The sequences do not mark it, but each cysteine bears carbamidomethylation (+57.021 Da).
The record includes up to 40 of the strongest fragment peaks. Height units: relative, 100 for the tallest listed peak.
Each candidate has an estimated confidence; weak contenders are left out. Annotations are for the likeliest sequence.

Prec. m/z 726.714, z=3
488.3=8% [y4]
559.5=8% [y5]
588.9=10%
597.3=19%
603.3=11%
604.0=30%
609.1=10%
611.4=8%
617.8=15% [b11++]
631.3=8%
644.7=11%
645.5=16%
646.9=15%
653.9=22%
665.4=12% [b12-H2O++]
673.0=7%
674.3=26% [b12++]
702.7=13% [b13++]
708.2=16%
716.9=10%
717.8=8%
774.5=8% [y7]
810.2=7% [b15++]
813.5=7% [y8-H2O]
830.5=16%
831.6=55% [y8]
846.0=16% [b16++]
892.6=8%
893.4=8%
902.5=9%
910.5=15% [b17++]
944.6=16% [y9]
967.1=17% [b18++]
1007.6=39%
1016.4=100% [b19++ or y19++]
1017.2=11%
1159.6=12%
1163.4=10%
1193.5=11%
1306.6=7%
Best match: FLKDDSASQEILGSQAELVK
Probability correct: 0.90
Alternatives: none close
Formula: C95H156N24O34
Monoisotopic mass: 2177.1216 Da
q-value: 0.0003
Protein's organism: Oryza sativa
Order not fixed by the main ion series: F1-I11, S14-Q15, V19-K20

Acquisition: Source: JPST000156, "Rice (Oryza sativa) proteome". The biological source of the sample is Oryza sativa. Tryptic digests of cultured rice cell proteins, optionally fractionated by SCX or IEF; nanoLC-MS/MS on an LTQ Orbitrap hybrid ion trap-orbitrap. The sample: material: undifferentiated cultured cells; extract: tryptic digest. The proteins had been digested by trypsin. The instrument in this experiment was LTQ Orbitrap. Fragment tolerance: 0.5 m/z.